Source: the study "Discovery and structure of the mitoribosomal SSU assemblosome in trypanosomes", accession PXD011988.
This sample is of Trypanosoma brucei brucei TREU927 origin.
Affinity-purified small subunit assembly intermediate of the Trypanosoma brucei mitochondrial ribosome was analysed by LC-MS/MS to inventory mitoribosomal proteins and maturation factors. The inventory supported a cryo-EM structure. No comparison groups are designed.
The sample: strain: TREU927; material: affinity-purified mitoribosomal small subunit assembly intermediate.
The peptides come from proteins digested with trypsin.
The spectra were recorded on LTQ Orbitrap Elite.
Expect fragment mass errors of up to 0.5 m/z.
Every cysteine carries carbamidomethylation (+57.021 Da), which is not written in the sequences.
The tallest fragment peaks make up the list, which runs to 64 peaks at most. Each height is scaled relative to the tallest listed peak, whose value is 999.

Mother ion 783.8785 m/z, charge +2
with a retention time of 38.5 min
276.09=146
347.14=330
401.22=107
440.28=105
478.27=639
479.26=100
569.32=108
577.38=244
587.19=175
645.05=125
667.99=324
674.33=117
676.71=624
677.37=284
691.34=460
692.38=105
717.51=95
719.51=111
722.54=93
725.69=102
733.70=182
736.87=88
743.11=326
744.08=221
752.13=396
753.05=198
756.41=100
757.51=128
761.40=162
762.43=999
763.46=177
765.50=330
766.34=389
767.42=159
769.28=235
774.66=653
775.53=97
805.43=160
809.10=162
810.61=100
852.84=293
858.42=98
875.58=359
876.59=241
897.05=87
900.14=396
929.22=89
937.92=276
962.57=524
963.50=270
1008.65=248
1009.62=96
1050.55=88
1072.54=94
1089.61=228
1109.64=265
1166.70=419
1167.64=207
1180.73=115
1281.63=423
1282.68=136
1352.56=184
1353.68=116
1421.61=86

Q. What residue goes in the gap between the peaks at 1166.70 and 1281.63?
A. Spacing 114.93 -> aspartate (D), residue mass 115.03.

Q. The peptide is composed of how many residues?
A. Peptide length = 15 residues.

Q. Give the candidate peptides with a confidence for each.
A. TLADGM[+15.9949]SLANVMAEK
Match probability: 99%

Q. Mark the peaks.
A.
762.43 → y(7)
774.66 → precursor-H2O 2+
478.27 → y(4)
676.71 → y(13) 2+
962.57 → y(9)
691.34 → y(6)
1281.63 → y(12)
1166.70 → y(11)
875.58 → y(8)
347.14 → y(3)
963.50 → y(9) isotope
1109.64 → y(10)
577.38 → y(5)
876.59 → y(8) isotope
1089.61 → b(11)
1167.64 → y(11) isotope
1352.56 → y(13)
733.70 → y(14) 2+
763.46 → y(7) isotope
805.43 → b(8)
276.09 → y(2)
1282.68 → y(12) isotope
674.33 → b(7)-H2O
1353.68 → y(13) isotope
401.22 → b(4)
440.28 → b(5)-H2O
479.26 → y(4) isotope
858.42 → b(9)-H2O
1072.54 → b(11)-NH3

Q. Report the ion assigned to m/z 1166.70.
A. That's y(11) at m/z 1166.70, in other words the last 11 residues (GMSLANVMAEK), charge 1+.

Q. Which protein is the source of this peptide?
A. Mitochondrial SSU ribosomal protein (Tb11.02.0130, Q386Q7), residues 456 to 470.